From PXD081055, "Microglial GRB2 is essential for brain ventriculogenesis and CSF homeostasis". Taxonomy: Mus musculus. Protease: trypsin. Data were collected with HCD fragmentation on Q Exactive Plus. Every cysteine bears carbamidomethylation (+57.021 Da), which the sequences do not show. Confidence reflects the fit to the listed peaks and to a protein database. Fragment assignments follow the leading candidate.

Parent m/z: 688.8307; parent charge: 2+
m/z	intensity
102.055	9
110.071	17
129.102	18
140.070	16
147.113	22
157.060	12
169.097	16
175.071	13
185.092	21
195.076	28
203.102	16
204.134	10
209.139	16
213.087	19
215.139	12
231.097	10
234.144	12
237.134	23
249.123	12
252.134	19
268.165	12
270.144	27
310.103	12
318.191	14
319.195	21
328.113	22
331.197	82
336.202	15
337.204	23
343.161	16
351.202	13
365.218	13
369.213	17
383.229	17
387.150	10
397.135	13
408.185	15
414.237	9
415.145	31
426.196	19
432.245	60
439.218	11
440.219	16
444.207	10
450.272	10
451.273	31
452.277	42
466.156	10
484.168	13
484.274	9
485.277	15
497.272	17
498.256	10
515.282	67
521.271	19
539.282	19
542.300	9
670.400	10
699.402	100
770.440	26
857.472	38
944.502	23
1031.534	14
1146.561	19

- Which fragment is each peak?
  102.055,a1
129.102,y1-H2O
147.113,y1
203.102,a2
213.087,b2-H2O
231.097,b2
234.144,y2
268.165,PAV internal
328.113,b3-H2O
331.197,y3
343.161,SSAP internal
369.213,PAVT internal
414.237,y4-H2O
415.145,b4-H2O
432.245,y4
699.402,y7
770.440,y8
857.472,y9
944.502,y10
1031.534,y11
1146.561,y12

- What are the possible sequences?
  ETDSSSAPAVTPSK (99%)

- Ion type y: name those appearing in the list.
  y1, y2, y3, y4, y7, y8, y9, y10, y11 and y12.

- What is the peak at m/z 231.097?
  Ion: b2. m/z: 231.097. Corresponds to the first 2 residues (ET), charge 1+.

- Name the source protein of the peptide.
  Ubiquitin carboxyl-terminal hydrolase 14 (Usp14, Q9JMA1), residues 225 to 238.